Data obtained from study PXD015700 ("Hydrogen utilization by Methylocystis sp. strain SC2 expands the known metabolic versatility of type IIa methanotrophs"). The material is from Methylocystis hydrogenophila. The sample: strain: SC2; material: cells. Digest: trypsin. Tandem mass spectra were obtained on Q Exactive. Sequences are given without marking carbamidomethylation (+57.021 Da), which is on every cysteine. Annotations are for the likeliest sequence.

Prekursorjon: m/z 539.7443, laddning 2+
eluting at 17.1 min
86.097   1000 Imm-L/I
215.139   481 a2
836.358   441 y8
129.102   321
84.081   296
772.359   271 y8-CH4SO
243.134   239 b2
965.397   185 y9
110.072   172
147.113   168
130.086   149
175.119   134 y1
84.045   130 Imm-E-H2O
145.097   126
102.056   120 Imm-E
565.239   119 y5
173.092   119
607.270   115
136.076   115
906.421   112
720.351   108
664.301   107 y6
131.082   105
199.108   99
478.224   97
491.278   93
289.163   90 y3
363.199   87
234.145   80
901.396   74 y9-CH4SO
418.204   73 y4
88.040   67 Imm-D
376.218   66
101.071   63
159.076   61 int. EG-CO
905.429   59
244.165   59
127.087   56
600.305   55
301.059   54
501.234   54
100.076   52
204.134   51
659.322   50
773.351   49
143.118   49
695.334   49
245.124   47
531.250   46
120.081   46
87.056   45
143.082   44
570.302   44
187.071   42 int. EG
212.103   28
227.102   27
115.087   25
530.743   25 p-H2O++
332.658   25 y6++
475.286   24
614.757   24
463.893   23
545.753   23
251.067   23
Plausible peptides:
* IEGDVM(ox)EGGR - secure
Modified residues: oxidation on M6; Precursor error: -1.9 ppm; Bond coverage: 7 of 9; Protein match: Orotate phosphoribosyltransferase (pyrE, A0ABX6ELS4); Protein positions: 115-124